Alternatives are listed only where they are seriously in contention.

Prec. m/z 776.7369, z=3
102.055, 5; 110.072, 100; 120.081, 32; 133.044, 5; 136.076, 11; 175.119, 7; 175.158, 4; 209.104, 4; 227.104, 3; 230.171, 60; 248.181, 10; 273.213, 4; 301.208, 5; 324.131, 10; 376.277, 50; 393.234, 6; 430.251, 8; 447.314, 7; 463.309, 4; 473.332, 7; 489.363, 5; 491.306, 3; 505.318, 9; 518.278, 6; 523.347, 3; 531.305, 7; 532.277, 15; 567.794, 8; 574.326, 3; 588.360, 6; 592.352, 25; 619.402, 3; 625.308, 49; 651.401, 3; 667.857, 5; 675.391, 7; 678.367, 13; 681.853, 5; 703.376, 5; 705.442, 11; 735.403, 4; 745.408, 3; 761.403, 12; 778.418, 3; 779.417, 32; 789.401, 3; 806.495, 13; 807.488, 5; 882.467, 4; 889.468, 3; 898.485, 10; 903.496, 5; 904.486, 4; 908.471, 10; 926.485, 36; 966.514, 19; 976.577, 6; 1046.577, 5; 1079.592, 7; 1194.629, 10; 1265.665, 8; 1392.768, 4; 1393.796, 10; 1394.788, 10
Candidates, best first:
* [TMT6plex]-AETFTFHADIC[Carbamidomethyl]TLSEK[TMT6plex] [firm, 99%]
Chemical formula: C98[13C]8H164N22[15N]2O32S
Calculated mass: 2327.1873 Da
Precursor mass error: +0.7 ppm
Intensity explained: 75%
Backbone bonds with an ion: 14 of 15
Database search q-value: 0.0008
Source protein: Albumin (ALB, P02768)
Species: Homo sapiens
Termini: one end was not made by the enzyme
Fragment assignments:
102.055, 5 Imm-E; 110.072, 100 Imm-H; 120.081, 32 Imm-F; 133.044, 5 Imm-C(cam); 136.076, 11 none; 175.119, 7 none; 175.158, 4 none; 209.104, 4 internal HA; 227.104, 3 none; 230.171, 60 tag ion; 248.181, 10 none; 273.213, 4 a1; 301.208, 5 b1; 324.131, 10 internal HAD; 376.277, 50 y1; 393.234, 6 none; 430.251, 8 b2; 447.314, 7 none; 463.309, 4 none; 473.332, 7 none; 489.363, 5 none; 491.306, 3 none; 505.318, 9 y2; 518.278, 6 none; 523.347, 3 none; 531.305, 7 b3; 532.277, 15 b7^2; 567.794, 8 b8^2; 574.326, 3 none; 588.360, 6 none; 592.352, 25 y3; 619.402, 3 none; 625.308, 49 b9^2; 651.401, 3 none; 667.857, 5 none; 675.391, 7 none; 678.367, 13 b4; 681.853, 5 b10^2; 703.376, 5 none; 705.442, 11 y4; 735.403, 4 none; 745.408, 3 none; 761.403, 12 b5-H2O; 778.418, 3 none; 779.417, 32 b5; 789.401, 3 none; 806.495, 13 none; 807.488, 5 none; 882.467, 4 none; 889.468, 3 none; 898.485, 10 a6; 903.496, 5 none; 904.486, 4 none; 908.471, 10 b6-H2O; 926.485, 36 b6; 966.514, 19 y6; 976.577, 6 none; 1046.577, 5 none; 1079.592, 7 y7; 1194.629, 10 y8; 1265.665, 8 y9; 1392.768, 4 none; 1393.796, 10 none; 1394.788, 10 none

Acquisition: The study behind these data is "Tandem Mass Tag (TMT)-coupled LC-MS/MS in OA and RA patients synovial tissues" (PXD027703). Sampled organism(s): Homo sapiens. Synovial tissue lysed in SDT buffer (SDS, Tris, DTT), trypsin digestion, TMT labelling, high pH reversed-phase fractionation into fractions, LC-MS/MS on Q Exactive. Experimental condition: run type: fraction series; material: synovial tissue; mixed groups: rheumatoid arthritis pools and osteoarthritis pools; extract: high pH reversed-phase peptide fraction. Enzyme used for proteolysis: trypsin. The spectra come from Q Exactive, and fragmentation was by HCD.